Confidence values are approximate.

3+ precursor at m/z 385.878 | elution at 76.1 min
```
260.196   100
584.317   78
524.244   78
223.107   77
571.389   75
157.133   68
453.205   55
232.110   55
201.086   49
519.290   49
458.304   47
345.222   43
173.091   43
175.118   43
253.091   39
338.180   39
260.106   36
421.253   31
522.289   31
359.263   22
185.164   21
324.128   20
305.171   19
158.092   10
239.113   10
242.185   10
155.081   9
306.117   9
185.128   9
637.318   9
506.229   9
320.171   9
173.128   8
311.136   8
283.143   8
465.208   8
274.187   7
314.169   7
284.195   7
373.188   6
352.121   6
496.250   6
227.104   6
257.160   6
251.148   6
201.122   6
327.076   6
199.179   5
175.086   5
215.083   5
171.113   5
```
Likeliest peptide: SLHDALC[Carbamidomethyl]VLK, firm
Mods: carbamidomethylation on C7
Formula: C50H86N14O15S
Share of listed intensity explained: 33%
Ions assigned: 173.128 is a2; 201.122 is b2; 227.104 is b4²⁺; 242.185 is y2-H2O; 260.196 is y2; 320.171 is b3-H2O; 324.128 is HDA internal; 338.180 is b3; 359.263 is y3; 373.188 is LC[Carbamidomethyl]V internal; 453.205 is b4; 496.250 is b9-H2O²⁺; 506.229 is b5-H2O; 519.290 is y4; 524.244 is b5; 637.318 is b6

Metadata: Proteins were digested with trypsin. Instrument for these spectra: Q Exactive.